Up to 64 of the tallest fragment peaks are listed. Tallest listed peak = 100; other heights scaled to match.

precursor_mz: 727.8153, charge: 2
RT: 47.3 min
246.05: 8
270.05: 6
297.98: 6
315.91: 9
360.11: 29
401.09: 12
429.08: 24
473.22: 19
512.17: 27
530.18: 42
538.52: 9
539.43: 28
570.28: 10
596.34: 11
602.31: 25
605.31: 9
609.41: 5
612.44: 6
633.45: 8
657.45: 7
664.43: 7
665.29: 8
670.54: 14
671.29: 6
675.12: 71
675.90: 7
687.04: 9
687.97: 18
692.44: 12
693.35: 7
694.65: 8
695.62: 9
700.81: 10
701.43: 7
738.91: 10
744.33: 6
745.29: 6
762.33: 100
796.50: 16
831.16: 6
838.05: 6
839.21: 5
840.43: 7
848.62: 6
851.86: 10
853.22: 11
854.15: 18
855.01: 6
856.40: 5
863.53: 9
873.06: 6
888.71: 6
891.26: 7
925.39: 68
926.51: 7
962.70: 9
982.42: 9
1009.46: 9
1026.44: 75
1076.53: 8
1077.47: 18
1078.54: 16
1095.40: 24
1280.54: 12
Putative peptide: [Formyl]-DGDITYC[Carbamidomethyl]ELNAR
Est. probability: 0.85
Mass error: +1.2 ppm
Share of listed intensity explained: 56%
Bond coverage: 9 of 11
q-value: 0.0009
Residues whose order the peaks leave open: D1-D3
Annotated peaks: 762.33 (y6), 1026.44 (y8), 925.39 (y7), 530.18 (b5), 360.11 (y3), 512.17 (b5-H2O), 602.31 (y5), 429.08 (b4), 1095.40 (b9), 473.22 (y4), 1077.47 (b9-H2O), 1280.54 (b11), 401.09 (a4), 853.22 (b7), 570.28 (y9²⁺), 982.42 (b8), 1009.46 (y8-NH3), 315.91 (b3), 665.29 (a6), 246.05 (y2), 926.51 (y7 isotope), 744.33 (y6-H2O), 745.29 (y6-NH3), 297.98 (b3-H2O)

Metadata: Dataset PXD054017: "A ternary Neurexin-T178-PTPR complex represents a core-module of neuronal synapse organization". Species listed for the study: Mus musculus and Rattus norvegicus. Recorded for this sample: material: brain membrane fraction; treatment: affinity purification with anti-NRX1-3; method: Orbitrap Elite, CID top10. Digestion: trypsin. Fragmentation | CID. The fragment scans are low resolution (about ±0.5 m/z).